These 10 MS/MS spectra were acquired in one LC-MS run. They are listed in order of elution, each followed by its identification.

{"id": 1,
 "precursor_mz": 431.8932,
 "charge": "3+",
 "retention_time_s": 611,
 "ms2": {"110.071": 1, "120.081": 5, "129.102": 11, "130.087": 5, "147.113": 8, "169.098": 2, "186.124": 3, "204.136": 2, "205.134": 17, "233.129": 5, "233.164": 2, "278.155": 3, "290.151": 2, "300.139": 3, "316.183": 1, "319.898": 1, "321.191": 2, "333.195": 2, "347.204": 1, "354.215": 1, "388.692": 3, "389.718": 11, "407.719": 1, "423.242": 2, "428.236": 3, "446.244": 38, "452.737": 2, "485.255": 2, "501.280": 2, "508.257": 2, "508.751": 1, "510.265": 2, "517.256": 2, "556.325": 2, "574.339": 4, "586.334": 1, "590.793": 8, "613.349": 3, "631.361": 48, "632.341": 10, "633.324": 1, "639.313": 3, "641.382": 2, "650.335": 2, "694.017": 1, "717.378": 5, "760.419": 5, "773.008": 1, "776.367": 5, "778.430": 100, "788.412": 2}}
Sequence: LFEKHEYATR (fairly confident)
Peak identities: Imm-H at 110.071; Imm-F at 120.081; a2 at 233.164; y3 at 347.204; y6^2+ at 388.692; y7^2+ at 452.737; b4-NH3 at 501.280; y8-H2O^2+ at 508.257; y8-NH3^2+ at 508.751; y4 at 510.265; y8^2+ at 517.256; y9^2+ at 590.793; y5 at 639.313; y6 at 776.367

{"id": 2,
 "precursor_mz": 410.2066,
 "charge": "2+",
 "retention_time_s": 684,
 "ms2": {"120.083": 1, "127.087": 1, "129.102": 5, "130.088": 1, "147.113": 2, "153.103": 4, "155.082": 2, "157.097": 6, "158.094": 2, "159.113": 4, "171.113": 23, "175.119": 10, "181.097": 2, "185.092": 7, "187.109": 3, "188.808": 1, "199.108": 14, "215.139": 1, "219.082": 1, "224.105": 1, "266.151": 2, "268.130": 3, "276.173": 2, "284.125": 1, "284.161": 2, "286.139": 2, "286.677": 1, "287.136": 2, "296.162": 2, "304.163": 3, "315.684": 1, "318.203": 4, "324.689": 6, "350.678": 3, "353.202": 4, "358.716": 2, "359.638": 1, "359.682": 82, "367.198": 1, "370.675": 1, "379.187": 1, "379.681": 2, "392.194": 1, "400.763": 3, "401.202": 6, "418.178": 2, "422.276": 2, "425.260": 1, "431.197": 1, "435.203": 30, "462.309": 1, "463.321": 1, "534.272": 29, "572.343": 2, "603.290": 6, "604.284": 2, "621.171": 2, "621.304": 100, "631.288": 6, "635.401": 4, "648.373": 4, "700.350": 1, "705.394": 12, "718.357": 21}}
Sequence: TPSVMER (confident)
Peak identities: internal PS-CO at 157.097; y1-NH3 at 158.094; internal SV-CO at 159.113; a2 at 171.113; y1 at 175.119; b2-H2O at 181.097; internal PS at 185.092; internal SV at 187.109; b2 at 199.108; internal PSV-H2O at 266.151; b3-H2O at 268.130; internal PSV at 284.161; b3 at 286.139; y2-NH3 at 287.136; y2 at 304.163; y6-H2O^2+ at 350.678; y6^2+ at 359.682; b4-H2O at 367.198; parent-H2O^2+ at 401.202; y3-NH3 at 418.178; y3 at 435.203; y4 at 534.272; y5-H2O at 603.290; y5 at 621.304; y6-H2O at 700.350; y6 at 718.357

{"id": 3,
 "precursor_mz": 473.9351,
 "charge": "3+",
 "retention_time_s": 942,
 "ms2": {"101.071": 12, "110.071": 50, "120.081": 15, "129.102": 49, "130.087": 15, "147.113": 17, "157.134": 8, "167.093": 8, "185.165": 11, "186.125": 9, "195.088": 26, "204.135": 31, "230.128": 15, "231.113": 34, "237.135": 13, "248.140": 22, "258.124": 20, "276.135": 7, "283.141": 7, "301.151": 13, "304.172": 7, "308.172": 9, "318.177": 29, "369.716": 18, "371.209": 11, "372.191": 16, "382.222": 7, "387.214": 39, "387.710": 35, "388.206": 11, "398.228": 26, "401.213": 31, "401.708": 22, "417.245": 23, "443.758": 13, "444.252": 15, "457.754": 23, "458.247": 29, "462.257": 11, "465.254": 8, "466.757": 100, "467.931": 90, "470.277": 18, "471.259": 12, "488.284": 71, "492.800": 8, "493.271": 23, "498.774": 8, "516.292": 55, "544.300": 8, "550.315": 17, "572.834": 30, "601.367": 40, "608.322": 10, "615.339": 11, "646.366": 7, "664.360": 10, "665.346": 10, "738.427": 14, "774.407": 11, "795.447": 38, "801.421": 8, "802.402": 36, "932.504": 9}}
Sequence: QFIVHGHIAVNGK (confident)
Peak identities: a1 at 101.071; Imm-H at 110.071; Imm-F at 120.081; y1-H2O at 129.102; y1-NH3 at 130.087; y1 at 147.113; internal HG-CO at 167.093; y2-H2O at 186.125; internal HG at 195.088; y2 at 204.135; internal VH at 237.135; a2 at 248.140; b2-H2O at 258.124; b2 at 276.135; y3-NH3 at 301.151; b5-H2O^2+ at 304.172; internal GHI at 308.172; y3 at 318.177; y7^2+ at 369.716; b3-H2O at 371.209; b3-NH3 at 372.191; y11^3+ at 382.222; y8^2+ at 398.228; b7-H2O^2+ at 401.213; b7-NH3^2+ at 401.708; y4 at 417.245; b8-H2O^2+ at 457.754; b8-NH3^2+ at 458.247; b8^2+ at 466.757; parent-H2O^3+ at 467.931; b4-H2O at 470.277; b4-NH3 at 471.259; b4 at 488.284; b9-H2O^2+ at 493.271; y10^2+ at 516.292; y11^2+ at 572.834; y6 at 601.367; b5-NH3 at 608.322; y12^2+ at 646.366; b6-H2O at 664.360; b6-NH3 at 665.346; y7 at 738.427; y8 at 795.447; b7-H2O at 801.421; b7-NH3 at 802.402; b8 at 932.504

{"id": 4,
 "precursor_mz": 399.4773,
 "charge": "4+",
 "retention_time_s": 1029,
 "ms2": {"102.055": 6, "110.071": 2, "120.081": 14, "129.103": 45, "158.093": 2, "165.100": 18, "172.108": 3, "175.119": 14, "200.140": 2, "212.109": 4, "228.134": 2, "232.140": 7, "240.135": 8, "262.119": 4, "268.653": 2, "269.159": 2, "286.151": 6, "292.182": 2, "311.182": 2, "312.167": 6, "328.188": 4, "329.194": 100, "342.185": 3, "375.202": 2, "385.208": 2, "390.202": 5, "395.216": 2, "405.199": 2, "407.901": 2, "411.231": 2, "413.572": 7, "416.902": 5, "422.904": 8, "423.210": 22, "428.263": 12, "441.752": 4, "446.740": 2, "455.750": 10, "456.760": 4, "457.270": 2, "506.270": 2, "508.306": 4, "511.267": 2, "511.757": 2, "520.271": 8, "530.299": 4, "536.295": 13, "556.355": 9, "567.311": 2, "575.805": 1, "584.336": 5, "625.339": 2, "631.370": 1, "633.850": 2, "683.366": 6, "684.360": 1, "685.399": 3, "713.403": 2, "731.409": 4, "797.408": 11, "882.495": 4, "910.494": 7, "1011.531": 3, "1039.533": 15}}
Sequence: ERHIFNLEKVPGR (confident)
Peak identities: a1 at 102.055; Imm-H at 110.071; Imm-F at 120.081; y1-NH3 at 158.093; y3^2+ at 165.100; y1 at 175.119; internal NL-CO at 200.140; b3^2+ at 212.109; internal NL at 228.134; y2 at 232.140; internal FN at 262.119; b4^2+ at 268.653; b2 at 286.151; y3-H2O at 311.182; y3-NH3 at 312.167; y11^4+ at 328.188; y3 at 329.194; b5^2+ at 342.185; internal IFN at 375.202; b6-H2O^2+ at 390.202; parent-NH3^4+ at 395.216; b3-H2O at 405.199; y4-NH3 at 411.231; b10^3+ at 422.904; b3 at 423.210; y4 at 428.263; b7-H2O^2+ at 446.740; b7^2+ at 455.750; b8-H2O^2+ at 511.267; b8-NH3^2+ at 511.757; b8^2+ at 520.271; y9^2+ at 530.299; b4 at 536.295; y5 at 556.355; b9-NH3^2+ at 575.805; b10-NH3^2+ at 625.339; b10^2+ at 633.850; b5 at 683.366; y6 at 685.399; b6 at 797.408; a7 at 882.495; b7 at 910.494; b8 at 1039.533

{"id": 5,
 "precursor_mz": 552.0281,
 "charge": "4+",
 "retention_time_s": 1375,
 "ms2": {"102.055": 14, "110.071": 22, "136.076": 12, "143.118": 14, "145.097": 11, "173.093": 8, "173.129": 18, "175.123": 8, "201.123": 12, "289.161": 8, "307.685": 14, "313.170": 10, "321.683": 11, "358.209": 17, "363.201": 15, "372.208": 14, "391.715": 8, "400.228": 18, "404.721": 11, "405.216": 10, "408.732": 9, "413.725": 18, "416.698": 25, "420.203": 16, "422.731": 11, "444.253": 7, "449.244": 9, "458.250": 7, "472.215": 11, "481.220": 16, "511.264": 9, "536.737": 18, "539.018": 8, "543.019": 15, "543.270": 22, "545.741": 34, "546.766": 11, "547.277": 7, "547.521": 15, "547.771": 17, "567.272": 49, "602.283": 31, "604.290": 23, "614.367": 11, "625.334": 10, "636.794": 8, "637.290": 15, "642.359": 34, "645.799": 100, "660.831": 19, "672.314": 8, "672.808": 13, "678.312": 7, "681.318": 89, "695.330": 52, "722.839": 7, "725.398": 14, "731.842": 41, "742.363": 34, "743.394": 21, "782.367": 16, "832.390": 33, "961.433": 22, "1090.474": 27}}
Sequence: KRDLETTASIEEHQFMNR (confident)
Peak identities: Imm-E at 102.055; Imm-H at 110.071; internal TA-CO at 145.097; internal TA at 173.093; internal SI-CO at 173.129; internal SI at 201.123; y2 at 289.161; b5-NH3^2+ at 313.170; b5^2+ at 321.683; b6-H2O^2+ at 363.201; b6^2+ at 372.208; b3 at 400.228; b7-H2O^2+ at 413.725; y6^2+ at 416.698; y3 at 420.203; b7^2+ at 422.731; b8-H2O^2+ at 449.244; b8^2+ at 458.250; y7-H2O^2+ at 472.215; y7^2+ at 481.220; y8-H2O^2+ at 536.737; y8^2+ at 545.741; parent-H2O^4+ at 547.521; parent-NH3^4+ at 547.771; y4 at 567.272; y9^2+ at 602.283; a5 at 614.367; b5-NH3 at 625.334; y10-H2O^2+ at 636.794; y10-NH3^2+ at 637.290; b5 at 642.359; y10^2+ at 645.799; y11-H2O^2+ at 672.314; y11-NH3^2+ at 672.808; y11^2+ at 681.318; y5 at 695.330; y12-H2O^2+ at 722.839; b6-H2O at 725.398; y12^2+ at 731.842; y13^2+ at 782.367; y6 at 832.390; y7 at 961.433; y8 at 1090.474

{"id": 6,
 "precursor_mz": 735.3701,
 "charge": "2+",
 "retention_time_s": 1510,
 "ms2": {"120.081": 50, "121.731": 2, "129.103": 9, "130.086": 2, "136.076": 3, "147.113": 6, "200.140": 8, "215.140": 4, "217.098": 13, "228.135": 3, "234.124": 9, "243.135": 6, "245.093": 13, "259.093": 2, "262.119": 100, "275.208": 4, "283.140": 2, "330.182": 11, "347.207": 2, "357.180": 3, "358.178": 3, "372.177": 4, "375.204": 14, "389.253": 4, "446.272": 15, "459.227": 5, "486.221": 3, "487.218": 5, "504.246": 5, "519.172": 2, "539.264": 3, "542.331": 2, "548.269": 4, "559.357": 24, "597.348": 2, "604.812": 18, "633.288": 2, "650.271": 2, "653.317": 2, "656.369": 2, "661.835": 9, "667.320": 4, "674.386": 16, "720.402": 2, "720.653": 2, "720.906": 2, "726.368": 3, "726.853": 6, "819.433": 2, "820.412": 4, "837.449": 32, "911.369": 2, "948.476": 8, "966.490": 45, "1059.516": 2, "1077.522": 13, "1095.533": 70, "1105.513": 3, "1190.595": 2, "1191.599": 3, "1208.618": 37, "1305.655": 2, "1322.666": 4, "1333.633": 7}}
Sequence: FNIEEYDLGNKK (confident)
Peak identities: Imm-F at 120.081; y1-H2O at 129.103; y1-NH3 at 130.086; Imm-Y at 136.076; y1 at 147.113; internal NI-CO at 200.140; internal IE-CO at 215.140; internal NI at 228.135; a2 at 234.124; internal IE at 243.135; b2-NH3 at 245.093; internal EE at 259.093; b2 at 262.119; y2 at 275.208; a3 at 347.207; internal NIE at 357.180; b3-NH3 at 358.178; internal IEE at 372.177; b3 at 375.204; y3 at 389.253; y4 at 446.272; internal NIEE at 486.221; b4-NH3 at 487.218; b4 at 504.246; y9-H2O^2+ at 539.264; y5-NH3 at 542.331; y9^2+ at 548.269; y5 at 559.357; y10^2+ at 604.812; b5 at 633.288; y6-H2O at 656.369; y11^2+ at 661.835; y6 at 674.386; parent-H2O^2+ at 726.368; parent-NH3^2+ at 726.853; y7-H2O at 819.433; y7 at 837.449; y8-H2O at 948.476; y8 at 966.490; y9-H2O at 1077.522; y9 at 1095.533; y10-NH3 at 1191.599; y10 at 1208.618; y11 at 1322.666

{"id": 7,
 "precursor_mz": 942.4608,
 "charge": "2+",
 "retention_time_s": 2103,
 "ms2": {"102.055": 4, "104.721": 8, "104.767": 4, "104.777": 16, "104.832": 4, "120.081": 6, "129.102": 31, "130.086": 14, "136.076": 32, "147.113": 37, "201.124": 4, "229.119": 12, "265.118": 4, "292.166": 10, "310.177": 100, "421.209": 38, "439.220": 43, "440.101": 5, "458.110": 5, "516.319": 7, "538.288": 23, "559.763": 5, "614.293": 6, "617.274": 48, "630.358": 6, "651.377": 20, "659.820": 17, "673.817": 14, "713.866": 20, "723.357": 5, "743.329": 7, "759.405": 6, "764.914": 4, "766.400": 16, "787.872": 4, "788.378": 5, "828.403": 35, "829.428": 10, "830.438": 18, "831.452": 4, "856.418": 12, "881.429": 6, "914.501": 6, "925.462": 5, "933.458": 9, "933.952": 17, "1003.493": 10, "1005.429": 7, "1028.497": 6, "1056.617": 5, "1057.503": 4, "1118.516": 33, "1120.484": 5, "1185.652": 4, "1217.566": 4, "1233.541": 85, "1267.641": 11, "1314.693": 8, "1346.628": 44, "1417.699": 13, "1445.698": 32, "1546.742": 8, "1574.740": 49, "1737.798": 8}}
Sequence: LDNDRELFDDIVEYK (confident)
Peak identities: Imm-E at 102.055; Imm-F at 120.081; y1-H2O at 129.102; y1-NH3 at 130.086; Imm-Y at 136.076; y1 at 147.113; a2 at 201.124; b2 at 229.119; y2-H2O at 292.166; y2 at 310.177; y3-H2O at 421.209; y3 at 439.220; y4 at 538.288; b9^2+ at 559.763; b5 at 614.293; b10^2+ at 617.274; y5 at 651.377; b11^2+ at 673.817; y11^2+ at 713.866; b12^2+ at 723.357; b6 at 743.329; y6 at 766.400; b13^2+ at 787.872; b13^2+ isotope at 788.378; y13^2+ at 828.403; b7 at 856.418; y7 at 881.429; parent-H2O^2+ at 933.458; parent-NH3^2+ at 933.952; b8 at 1003.493; y8 at 1028.497; b9 at 1118.516; b10 at 1233.541; b11 at 1346.628; a12 at 1417.699; b12 at 1445.698; a13 at 1546.742; b13 at 1574.740; b14 at 1737.798

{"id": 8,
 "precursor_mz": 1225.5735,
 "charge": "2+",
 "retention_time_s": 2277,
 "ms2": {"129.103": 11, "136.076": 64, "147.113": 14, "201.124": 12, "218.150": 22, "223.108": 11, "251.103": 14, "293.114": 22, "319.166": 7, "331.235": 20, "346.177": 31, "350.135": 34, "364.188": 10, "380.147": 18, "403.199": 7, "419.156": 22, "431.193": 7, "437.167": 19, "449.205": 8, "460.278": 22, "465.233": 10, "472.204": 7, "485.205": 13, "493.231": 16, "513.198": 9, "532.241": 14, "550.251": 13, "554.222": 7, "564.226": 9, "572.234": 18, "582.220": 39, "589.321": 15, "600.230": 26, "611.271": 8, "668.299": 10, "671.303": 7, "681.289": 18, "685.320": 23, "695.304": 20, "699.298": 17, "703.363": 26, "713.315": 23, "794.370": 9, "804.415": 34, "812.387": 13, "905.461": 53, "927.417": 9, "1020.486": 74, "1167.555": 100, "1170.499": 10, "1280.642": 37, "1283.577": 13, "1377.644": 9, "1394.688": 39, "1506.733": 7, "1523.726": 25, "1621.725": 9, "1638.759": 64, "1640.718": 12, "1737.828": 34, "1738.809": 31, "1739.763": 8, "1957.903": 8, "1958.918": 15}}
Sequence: ISYEGYVDENLFDTTNEELAK (confident)
Peak identities: y1-H2O at 129.103; Imm-Y at 136.076; y1 at 147.113; b2 at 201.124; y2 at 218.150; internal SY-CO at 223.108; internal SY at 251.103; internal YE at 293.114; y3 at 331.235; b3-H2O at 346.177; internal YEG at 350.135; b3 at 364.188; internal SYE at 380.147; internal SYEG at 437.167; internal EGYV at 449.205; y4 at 460.278; a4 at 465.233; internal DENL at 472.204; b4 at 493.231; internal YEGY at 513.198; b5-H2O at 532.241; b5 at 550.251; y5 at 589.321; a6 at 685.320; b6-H2O at 695.304; y6 at 703.363; b6 at 713.315; b7-H2O at 794.370; y7 at 804.415; b7 at 812.387; y8 at 905.461; b8 at 927.417; y9 at 1020.486; y10 at 1167.555; b10 at 1170.499; y11 at 1280.642; b11 at 1283.577; y12-NH3 at 1377.644; y12 at 1394.688; y13 at 1523.726; y14-NH3 at 1621.725; y14 at 1638.759; y15 at 1737.828; y17 at 1957.903; y17 isotope at 1958.918

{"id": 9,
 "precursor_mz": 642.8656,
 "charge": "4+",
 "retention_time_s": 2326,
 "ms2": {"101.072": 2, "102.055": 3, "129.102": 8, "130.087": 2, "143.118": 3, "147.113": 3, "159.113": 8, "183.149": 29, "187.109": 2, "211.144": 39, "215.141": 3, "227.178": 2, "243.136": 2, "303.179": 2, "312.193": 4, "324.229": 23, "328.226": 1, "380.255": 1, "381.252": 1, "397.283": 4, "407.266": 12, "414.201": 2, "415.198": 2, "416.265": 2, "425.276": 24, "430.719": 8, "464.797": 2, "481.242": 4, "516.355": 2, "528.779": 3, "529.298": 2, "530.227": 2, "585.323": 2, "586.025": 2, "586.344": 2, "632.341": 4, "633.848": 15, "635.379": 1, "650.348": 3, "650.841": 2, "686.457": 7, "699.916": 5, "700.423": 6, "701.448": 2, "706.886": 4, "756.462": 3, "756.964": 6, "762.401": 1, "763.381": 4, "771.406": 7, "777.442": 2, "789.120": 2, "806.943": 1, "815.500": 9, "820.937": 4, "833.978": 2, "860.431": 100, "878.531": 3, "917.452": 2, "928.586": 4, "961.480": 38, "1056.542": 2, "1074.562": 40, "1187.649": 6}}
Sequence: SVQKEEKDLLELEVIEGLQKLK (fairly confident)
Peak identities: Imm-Q at 101.072; Imm-E at 102.055; y1-H2O at 129.102; y1-NH3 at 130.087; y1 at 147.113; a2 at 159.113; b2 at 187.109; y8^2+ at 464.797; y4 at 516.355; b15^3+ at 585.323; b11^2+ at 650.348; y6 at 686.457; y12^2+ at 699.916; y12^2+ isotope at 700.423; b12^2+ at 706.886; y13^2+ at 756.462; y13^2+ isotope at 756.964; b13-H2O^2+ at 762.401; b13^2+ at 771.406; y7 at 815.500; b14^2+ at 820.937; y8 at 928.586

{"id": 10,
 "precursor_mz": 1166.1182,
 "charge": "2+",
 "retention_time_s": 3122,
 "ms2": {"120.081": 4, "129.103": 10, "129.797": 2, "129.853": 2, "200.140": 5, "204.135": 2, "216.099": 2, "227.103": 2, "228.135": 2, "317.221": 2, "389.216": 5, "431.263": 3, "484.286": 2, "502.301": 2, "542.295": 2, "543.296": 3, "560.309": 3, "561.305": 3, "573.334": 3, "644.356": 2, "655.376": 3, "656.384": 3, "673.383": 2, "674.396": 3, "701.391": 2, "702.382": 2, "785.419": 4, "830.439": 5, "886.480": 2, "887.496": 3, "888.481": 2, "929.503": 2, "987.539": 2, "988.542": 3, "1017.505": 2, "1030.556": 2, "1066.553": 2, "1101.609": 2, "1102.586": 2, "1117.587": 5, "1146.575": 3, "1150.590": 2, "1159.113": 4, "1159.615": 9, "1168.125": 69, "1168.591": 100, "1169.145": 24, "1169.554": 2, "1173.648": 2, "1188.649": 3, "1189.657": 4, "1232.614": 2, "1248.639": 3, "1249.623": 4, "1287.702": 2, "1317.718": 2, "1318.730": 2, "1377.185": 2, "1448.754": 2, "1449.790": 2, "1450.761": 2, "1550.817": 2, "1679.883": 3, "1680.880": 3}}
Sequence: KVENAIETMQSITNVIENLGK (fairly confident)
Peak identities: y1-H2O at 129.103; y2 at 204.135; y3 at 317.221; y4 at 431.263; b5 at 542.295; y5 at 560.309; b6 at 655.376; y6 at 673.383; b16^2+ at 886.480; y9 at 987.539

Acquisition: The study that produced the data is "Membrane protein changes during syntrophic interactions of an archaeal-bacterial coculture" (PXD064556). The study covers Nitratidesulfovibrio vulgaris str. Hildenborough and Methanococcus maripaludis S2. Sample conditions: treatment: monoculture; material: whole cells; medium: CCMA medium, anaerobic, 37 °C; time: stationary phase. Proteins were cut into peptides with trypsin. Spectra from Orbitrap Exploris 480, fragmentation method HCD.